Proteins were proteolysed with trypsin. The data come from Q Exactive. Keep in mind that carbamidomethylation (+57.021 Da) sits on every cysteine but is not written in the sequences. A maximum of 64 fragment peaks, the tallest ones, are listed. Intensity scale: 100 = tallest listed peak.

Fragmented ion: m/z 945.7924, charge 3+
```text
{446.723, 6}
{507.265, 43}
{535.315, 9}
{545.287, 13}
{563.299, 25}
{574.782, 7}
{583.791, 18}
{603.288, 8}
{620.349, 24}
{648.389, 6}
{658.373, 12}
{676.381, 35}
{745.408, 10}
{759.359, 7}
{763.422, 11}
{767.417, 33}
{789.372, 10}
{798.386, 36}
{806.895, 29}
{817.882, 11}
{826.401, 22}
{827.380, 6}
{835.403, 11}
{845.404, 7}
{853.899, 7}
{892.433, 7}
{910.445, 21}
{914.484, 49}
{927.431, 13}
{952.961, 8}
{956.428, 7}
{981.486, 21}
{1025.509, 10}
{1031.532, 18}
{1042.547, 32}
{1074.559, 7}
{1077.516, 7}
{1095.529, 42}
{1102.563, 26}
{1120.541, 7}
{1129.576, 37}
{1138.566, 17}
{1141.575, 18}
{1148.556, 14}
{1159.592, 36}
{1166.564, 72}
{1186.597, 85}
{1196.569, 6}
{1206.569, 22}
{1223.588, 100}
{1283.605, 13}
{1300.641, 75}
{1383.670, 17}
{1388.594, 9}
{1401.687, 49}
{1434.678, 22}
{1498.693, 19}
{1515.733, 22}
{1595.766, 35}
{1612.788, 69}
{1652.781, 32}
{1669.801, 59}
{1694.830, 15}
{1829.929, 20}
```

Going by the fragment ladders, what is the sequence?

Precursor m/z 945.7924, charge 3+, neutral mass 2834.355 Da.

y series, read from the C-terminus, beginning at water plus a proton (19.018):
y ion 507.265: +488.247 = residues left unassigned
y ion 620.349: +113.084 = L/I
y ion 767.417: +147.068 = F
y ion 914.484: +147.067 = F
y ion 1042.547: +128.063 = Q
y ion 1129.576: +87.029 = S
y ion 1186.597: +57.021 = G
y ion 1300.641: +114.044 = N
y ion 1401.687: +101.046 = T
y ion 1515.733: +114.046 = N
y ion 1612.788: +97.055 = P
y ion 1669.801: +57.013 = G
Remaining mass between the last y ion and MH+: 1165.56 = residues left unassigned

b ions read from the N-terminal end; the starting point is a proton (1.007):
b ion 563.299: +562.292 = residues left unassigned
b ion 676.381: +113.082 = L/I
b ion 763.422: +87.041 = S
b ion 910.445: +147.023 = M(+15.99)
b ion 981.486: +71.041 = A
b ion 1095.529: +114.043 = N
b ion 1166.564: +71.035 = A
b ion 1223.588: +57.024 = G
b ion 1434.678: +211.090 = a gap (could be N + P, in either order)

That gives {562.292}LSM(ox)ANAGPNTNGSQFFL{488.247}; these steps do not settle the rest. I and L are not distinguished.

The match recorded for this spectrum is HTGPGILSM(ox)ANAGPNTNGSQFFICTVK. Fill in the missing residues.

Gap 562.292 -> HTGPGI (562.286)
Gap 488.247 -> C(cam)TVK (488.242)
Peptide mass: 2834.348 Da (calculated).

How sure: confident
Interpreted peaks:
| m/z | ion |
|---|---|
| 446.723 | b9-H2O(2+) |
| 507.265 | y4 |
| 545.287 | b6-H2O |
| 563.299 | b6 |
| 574.782 | b12-H2O(2+) |
| 583.791 | b12(2+) |
| 603.288 | b13-H2O(2+) |
| 620.349 | y5 |
| 648.389 | a7 |
| 658.373 | b7-H2O |
| 676.381 | b7 |
| 745.408 | b8-H2O |
| 759.359 | b16-H2O(2+) |
| 763.422 | b8 |
| 767.417 | y6 |
| 798.386 | y14-NH3(2+) |
| 806.895 | y14(2+) |
| 826.401 | y15-H2O(2+) |
| 835.403 | y15(2+) |
| 853.899 | b18(2+) |
| 892.433 | b9-H2O |
| 910.445 | b9 |
| 914.484 | y7 |
| 981.486 | b10 |
| 1025.509 | y8-NH3 |
| 1031.532 | b11-CH4SO |
| 1042.547 | y8 |
| 1077.516 | b11-H2O |
| 1095.529 | b11 |
| 1102.563 | b12-CH4SO |
| 1129.576 | y9 |
| 1138.566 | a12 |
| 1148.556 | b12-H2O |
| 1159.592 | b13-CH4SO |
| 1166.564 | b12 |
| 1186.597 | y10 |
| 1206.569 | b13-NH3 |
| 1223.588 | b13 |
| 1283.605 | y11-NH3 |
| 1300.641 | y11 |
| 1383.670 | y12-H2O |
| 1401.687 | y12 |
| 1434.678 | b15 |
| 1498.693 | y13-NH3 |
| 1515.733 | y13 |
| 1595.766 | y14-NH3 |
| 1612.788 | y14 |
| 1652.781 | y15-NH3 |
| 1669.801 | y15 |